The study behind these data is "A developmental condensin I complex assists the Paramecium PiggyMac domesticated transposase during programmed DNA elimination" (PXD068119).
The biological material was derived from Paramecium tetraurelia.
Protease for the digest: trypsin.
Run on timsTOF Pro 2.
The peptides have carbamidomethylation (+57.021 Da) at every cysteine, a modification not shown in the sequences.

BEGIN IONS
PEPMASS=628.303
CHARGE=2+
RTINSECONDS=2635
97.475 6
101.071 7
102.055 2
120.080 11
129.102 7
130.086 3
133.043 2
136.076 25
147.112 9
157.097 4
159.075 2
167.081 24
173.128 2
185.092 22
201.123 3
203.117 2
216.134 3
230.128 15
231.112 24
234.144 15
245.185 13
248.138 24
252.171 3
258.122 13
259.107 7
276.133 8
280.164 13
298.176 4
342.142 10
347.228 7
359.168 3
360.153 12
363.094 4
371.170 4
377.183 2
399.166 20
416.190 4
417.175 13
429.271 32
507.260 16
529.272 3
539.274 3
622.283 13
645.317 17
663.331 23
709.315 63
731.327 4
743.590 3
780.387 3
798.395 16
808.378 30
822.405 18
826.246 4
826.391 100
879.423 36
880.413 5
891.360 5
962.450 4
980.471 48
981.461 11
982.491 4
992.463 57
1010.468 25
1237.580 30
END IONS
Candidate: QFTGLSDCLSK
How sure: 0.99
Competing matches: none close
Molecular formula: C53H86N14O19S
Theoretical neutral mass: 1254.5914 Da
Bond coverage: 9 of 10
Organism: Paramecium tetraurelia
Explained peaks: 101.071 -> a1 | 120.080 -> imm(F) | 129.102 -> y1-H2O | 130.086 -> y1-NH3 | 133.043 -> imm(C(cam)) | 147.112 -> y1 | 216.134 -> y2-H2O | 234.144 -> y2 | 248.138 -> a2 | 258.122 -> b2-H2O | 259.107 -> b2-NH3 | 276.133 -> b2 | 347.228 -> y3 | 359.168 -> b3-H2O | 360.153 -> b3-NH3 | 363.094 -> int. SDC | 377.183 -> b3 | 416.190 -> b4-H2O | 417.175 -> b4-NH3 | 507.260 -> y4 | 529.272 -> b5-H2O | 622.283 -> y5 | 709.315 -> y6 | 731.327 -> b7-H2O | 822.405 -> y7 | 879.423 -> y8 | 891.360 -> b8-H2O | 962.450 -> y9-H2O | 980.471 -> y9